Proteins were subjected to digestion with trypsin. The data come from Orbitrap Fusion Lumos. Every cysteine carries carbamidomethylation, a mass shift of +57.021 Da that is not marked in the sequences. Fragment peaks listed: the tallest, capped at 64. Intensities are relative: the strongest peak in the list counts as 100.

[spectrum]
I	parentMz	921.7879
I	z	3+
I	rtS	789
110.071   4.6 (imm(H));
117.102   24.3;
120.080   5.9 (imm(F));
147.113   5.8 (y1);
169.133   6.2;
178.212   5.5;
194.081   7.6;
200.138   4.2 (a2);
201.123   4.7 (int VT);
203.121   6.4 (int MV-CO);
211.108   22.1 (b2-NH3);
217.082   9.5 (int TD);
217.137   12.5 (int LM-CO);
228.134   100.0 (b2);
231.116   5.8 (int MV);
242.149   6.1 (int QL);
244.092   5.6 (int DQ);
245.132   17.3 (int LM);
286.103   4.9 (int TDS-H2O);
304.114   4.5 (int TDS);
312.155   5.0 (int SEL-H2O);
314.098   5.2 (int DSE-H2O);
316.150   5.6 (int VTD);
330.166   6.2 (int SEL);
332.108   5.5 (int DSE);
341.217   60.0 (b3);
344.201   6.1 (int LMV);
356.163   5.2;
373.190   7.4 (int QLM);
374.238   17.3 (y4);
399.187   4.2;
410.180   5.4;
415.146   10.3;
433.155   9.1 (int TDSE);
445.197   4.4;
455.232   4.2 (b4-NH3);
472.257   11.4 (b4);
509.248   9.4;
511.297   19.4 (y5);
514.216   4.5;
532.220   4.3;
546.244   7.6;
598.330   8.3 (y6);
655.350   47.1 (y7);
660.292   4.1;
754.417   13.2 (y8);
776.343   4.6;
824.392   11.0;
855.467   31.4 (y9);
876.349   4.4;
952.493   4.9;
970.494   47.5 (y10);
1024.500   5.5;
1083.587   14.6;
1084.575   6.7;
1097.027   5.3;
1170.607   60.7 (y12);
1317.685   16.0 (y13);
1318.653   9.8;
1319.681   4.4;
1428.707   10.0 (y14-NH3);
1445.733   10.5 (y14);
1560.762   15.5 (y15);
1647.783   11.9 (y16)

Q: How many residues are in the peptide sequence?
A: Residue count: 26.

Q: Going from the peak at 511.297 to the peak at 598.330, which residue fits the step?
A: The distance between the peaks is 87.033, which fits the residue mass of serine (S), 87.032.

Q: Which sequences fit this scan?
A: VQLMVTDSELSDQFSIDTVGSHGAVK
Match confidence: confident, 99%

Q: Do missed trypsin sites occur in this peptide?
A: No, none.

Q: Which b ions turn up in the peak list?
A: b2, b3 and b4.

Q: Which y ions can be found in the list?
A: y1, y4, y5, y6, y7, y8, y9, y10, y12, y13, y14, y15 and y16.